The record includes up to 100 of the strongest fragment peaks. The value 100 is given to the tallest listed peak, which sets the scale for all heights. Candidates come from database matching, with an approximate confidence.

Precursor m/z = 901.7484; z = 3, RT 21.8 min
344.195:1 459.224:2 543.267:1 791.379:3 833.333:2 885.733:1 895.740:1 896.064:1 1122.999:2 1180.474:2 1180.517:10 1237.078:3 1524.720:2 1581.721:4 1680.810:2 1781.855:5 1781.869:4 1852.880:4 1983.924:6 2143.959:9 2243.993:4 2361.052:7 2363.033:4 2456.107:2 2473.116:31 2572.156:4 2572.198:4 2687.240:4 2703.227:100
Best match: MVLDTC(cam)MATVGAVSNPDHMNQNLGK
Assignment confidence: 0.90
PTMs: carbamidomethylation on C6 | Formula: C110H183N33O38S4 | Precursor mass error: -1.9 ppm | Explained intensity: 86% | From protein: Large ribosomal subunit protein uL2 (rplB, Q9A8V0) | Precursor neutral mass: 2702.223 Da
Peak identities: 344.195 b(3), 459.224 b(4), 791.379 y(15)++, 833.333 b(7)-H2O, 895.740 p-H2O+++, 896.064 p-NH3+++, 1122.999 y(21)++, 1180.517 y(22)++, 1237.078 y(23)++, 1524.720 y(14), 1581.721 y(15), 1680.810 y(16), 1781.855 y(17), 1852.880 y(18), 1983.924 y(19), 2143.959 y(20), 2456.107 y(23)-NH3, 2473.116 y(23), 2572.198 y(24), 2703.227 p

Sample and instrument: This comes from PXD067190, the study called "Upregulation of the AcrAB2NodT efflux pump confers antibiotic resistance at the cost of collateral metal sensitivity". Biological source: Caulobacter vibrioides. Sample details: material: whole cells (total protein fraction). Digestion protease: trypsin. Measured on timsTOF Pro.